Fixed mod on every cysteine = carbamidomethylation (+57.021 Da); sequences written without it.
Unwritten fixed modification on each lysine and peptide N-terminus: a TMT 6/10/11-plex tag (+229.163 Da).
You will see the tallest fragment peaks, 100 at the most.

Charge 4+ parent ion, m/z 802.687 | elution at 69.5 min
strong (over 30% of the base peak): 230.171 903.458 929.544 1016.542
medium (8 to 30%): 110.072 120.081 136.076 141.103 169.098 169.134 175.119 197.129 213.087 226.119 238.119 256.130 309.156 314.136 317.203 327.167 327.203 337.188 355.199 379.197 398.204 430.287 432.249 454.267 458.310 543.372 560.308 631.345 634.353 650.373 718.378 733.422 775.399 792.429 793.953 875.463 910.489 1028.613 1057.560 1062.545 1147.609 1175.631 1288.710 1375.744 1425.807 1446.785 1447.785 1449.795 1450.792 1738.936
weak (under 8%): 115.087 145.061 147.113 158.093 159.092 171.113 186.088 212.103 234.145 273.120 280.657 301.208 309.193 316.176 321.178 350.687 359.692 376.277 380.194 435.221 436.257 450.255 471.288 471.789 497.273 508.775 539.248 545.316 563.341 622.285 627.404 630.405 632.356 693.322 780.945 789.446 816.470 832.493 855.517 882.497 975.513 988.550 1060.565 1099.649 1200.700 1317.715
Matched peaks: y(9) at 929.544, b(7) at 903.458, whole tag at 230.171, b(8) at 1016.542, y(1) at 175.119, b(4) at 631.345, int(PASV) at 355.199, int(PAS-H2O) at 238.119, b(3) at 560.308, a(7) at 875.463, b(6) at 775.399, b(5) at 718.378, int(PAS) at 256.130, y(7) at 733.422, int(TPQ-H2O) at 309.156, y(6) at 634.353, int(PASVV) at 454.267, int(TPQ) at 327.167, int(PDT) at 314.136, y(10) at 1028.613, y(17) at 1738.936, b(2) at 432.249, int(PQTA) at 398.204, y(14) at 1425.807, y(11) at 1099.649, y(12) at 1200.700, b(1) at 301.208, y(1)-NH3 at 158.093, int(PQTAV) at 497.273, y(8) at 832.493, a(8) at 988.550, y(5)-NH3(2+) at 280.657, int(PDTPQ) at 539.248, int(SGQ) at 273.120
Sequences that fit:
1) AMQASGQIPASVVPDTPQTAVPVVGSTITR: near certain
Modified residues: only the fixed ones | Chemical formula: C136[13C]4H236N37[15N]O45S | Calculated monoisotopic mass: 3206.7172 Da | Source protein: Splicing factor U2AF 50 kDa subunit (U2af50, Q24562) | Species: Drosophila melanogaster | Observed mass: 3206.719 Da

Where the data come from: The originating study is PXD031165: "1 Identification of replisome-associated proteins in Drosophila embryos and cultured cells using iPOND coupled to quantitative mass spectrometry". Taxonomy: Drosophila melanogaster. Experimental condition: extract: iPOND streptavidin pull-down of EdU-labelled nascent chromatin; multiplexed conditions: EdU pulse and thymidine chase replicates. Cleavage enzyme: trypsin. Acquired with HCD fragmentation.